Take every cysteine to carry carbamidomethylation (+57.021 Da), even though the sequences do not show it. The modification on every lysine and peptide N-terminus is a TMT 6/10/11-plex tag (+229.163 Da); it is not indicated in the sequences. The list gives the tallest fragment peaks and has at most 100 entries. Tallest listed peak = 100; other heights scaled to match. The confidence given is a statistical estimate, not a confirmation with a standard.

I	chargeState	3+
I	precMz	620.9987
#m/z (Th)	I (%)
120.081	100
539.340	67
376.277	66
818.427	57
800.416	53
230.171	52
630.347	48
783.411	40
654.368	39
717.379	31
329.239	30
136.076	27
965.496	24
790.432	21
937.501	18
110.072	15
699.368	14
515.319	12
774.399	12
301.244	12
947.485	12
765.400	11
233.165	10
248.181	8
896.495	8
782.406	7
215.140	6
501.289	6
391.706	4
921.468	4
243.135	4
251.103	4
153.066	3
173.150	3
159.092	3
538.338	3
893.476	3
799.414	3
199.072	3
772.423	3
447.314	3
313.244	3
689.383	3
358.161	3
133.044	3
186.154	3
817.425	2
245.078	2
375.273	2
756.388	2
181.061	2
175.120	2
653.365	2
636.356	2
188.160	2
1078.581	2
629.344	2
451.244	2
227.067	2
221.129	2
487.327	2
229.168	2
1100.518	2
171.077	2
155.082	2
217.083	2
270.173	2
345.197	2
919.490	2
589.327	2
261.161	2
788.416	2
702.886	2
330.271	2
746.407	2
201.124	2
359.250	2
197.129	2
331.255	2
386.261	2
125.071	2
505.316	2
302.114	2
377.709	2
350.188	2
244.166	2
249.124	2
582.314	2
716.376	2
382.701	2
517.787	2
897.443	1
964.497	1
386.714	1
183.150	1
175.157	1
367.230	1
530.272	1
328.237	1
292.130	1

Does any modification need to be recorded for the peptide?
Yes, it carries deamidation on N3.

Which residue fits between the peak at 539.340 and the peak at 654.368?
Gap of 115.028 observed, consistent with residue mass 115.027 for aspartate (D).

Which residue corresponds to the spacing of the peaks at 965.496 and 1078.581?
The distance between the peaks is 113.085, which fits the residue mass of leucine or isoleucine (L/I), 113.084.

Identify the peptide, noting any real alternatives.
VWN[Deamidated]STFIEDYK
Reliability: 0.99
Other possibilities: none close

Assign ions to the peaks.
376.277 (y1), 539.340 (y2), 270.173 (y2 2+), 654.368 (y3), 783.411 (y4), 896.495 (y5), 329.239 (b1), 515.319 (b2), 630.347 (b3), 717.379 (b4), 818.427 (b5), 965.496 (b6), 1078.581 (b7), 359.250 (y1-NH3), 636.356 (y3-H2O), 765.400 (y4-H2O), 699.368 (b4-H2O), 800.416 (b5-H2O), 947.485 (b6-H2O), 301.244 (a1), 487.327 (a2), 689.383 (a4), 790.432 (a5), 937.501 (a6), 215.140 (IE-CO internal), 217.083 (ED-CO internal), 221.129 (TF-CO internal), 227.067 (ED-H2O internal), 233.165 (FI-CO internal), 243.135 (IE internal), 245.078 (ED internal), 249.124 (TF internal), 261.161 (FI internal), 302.114 (WN[Deamidated] internal), 358.161 (IED internal), 120.081 (immonium F), 136.076 (immonium Y), 159.092 (immonium W), 230.171 (whole tag)

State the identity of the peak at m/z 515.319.
m/z 515.319 represents b2, namely the first 2 residues (VW), charge 1+.

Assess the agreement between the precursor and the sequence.
The error is +1.7 ppm relative to the theoretical m/z of 620.9976.

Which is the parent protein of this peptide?
Integrin alpha-3 (Itga3, Q62470), residues 935 to 945.